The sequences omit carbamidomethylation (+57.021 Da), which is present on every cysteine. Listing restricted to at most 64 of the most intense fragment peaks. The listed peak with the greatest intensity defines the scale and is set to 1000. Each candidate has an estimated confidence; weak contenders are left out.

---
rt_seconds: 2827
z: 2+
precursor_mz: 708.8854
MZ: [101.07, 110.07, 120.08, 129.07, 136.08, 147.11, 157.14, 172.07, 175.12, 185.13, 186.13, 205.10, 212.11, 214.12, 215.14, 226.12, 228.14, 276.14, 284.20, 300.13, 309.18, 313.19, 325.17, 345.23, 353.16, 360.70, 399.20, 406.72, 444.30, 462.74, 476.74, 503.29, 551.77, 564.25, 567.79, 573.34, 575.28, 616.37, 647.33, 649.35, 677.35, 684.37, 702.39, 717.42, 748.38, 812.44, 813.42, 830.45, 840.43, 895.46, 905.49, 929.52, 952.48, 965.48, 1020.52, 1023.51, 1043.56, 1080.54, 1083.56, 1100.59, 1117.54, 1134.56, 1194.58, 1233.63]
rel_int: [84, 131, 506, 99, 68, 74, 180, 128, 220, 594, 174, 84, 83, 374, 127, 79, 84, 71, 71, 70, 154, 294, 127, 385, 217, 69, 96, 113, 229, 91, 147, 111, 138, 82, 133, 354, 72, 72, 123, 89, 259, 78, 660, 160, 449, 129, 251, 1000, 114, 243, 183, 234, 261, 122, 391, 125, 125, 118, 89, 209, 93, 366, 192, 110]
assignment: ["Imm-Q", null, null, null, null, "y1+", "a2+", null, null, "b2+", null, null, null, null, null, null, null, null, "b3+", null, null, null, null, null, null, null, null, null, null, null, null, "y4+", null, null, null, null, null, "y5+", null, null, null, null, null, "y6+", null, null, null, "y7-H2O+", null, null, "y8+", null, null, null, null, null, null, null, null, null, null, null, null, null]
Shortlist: {"IAVNNGMTLDQIK": "90%"}
Mass error: +8.5 ppm | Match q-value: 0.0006 | Stretches of unproven order: I1-A2, G6-M7, D10-I12
Likely also present: ASGHPNIAFGAGNVQEEVGLR, charge 3, m/z 708.37; its peaks: y1+ 175.12, y3+ 345.23, b4+ 353.16, y4+ 444.30, y5+ 573.34, b7+ 677.35, y6+ 702.39, b8+ 748.38, b9+ 895.46, y8+ 929.52, b10+ 952.48, b11+ 1023.51, y9+ 1043.56, b12+ 1080.54, y10+ 1100.59, b13+ 1194.58

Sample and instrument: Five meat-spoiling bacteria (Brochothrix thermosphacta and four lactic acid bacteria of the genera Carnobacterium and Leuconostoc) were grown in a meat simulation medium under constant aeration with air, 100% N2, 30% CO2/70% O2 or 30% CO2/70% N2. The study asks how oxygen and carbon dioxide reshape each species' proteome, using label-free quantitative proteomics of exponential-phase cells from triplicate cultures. Sample conditions: material: bacterial cells; medium: meat simulation medium; time: exponential growth phase. The digestion used trypsin. The measurements used Q Exactive HF-X as the mass spectrometer and HCD for fragmentation.